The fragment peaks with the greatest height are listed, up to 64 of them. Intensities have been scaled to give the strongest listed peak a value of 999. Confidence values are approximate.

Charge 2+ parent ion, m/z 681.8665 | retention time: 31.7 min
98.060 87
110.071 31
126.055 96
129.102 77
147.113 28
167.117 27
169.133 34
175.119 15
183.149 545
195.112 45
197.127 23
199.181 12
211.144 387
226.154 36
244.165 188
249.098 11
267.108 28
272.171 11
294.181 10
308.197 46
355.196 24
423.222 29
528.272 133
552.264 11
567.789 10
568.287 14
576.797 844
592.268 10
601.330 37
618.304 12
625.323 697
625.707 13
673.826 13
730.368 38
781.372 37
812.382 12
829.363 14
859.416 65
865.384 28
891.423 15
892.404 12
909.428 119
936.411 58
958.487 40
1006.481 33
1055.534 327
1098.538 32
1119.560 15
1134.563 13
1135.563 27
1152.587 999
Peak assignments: 129.102: y1-H2O; 147.113: y1; 167.117: int(PP-CO); 169.133: int(PV-CO); 183.149: a2; 195.112: int(PP); 197.127: int(PV); 211.144: b2; 226.154: y2-H2O; 244.165: y2; 294.181: int(PPV); 308.197: b3; 355.196: y3-NH3; 423.222: int(PPVE); 528.272: y9 2+; 552.264: int(PPVEE); 567.789: y10-H2O 2+; 568.287: y10-NH3 2+; 576.797: y10 2+; 601.330: y5; 625.323: y11 2+; 730.368: y6; 859.416: y7; 958.487: y8; 1055.534: y9; 1119.560: b10; 1135.563: y10-NH3; 1152.587: y10
Top hit: LPPPVEETQQPK (99%)
Chemical formula: C61H99N15O20
Theoretical neutral mass: 1361.7191 Da
Mass error: -0.5 ppm
Explained intensity: 87%
Backbone bonds with an ion: 9 of 11
Observed mass: 1361.718 Da
Order not shown by the fragments: T8-Q10

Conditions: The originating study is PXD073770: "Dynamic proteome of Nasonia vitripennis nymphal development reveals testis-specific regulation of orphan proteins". Source organism: Nasonia vitripennis. Proteolytic enzyme: trypsin. Spectrometer: Q Exactive HF.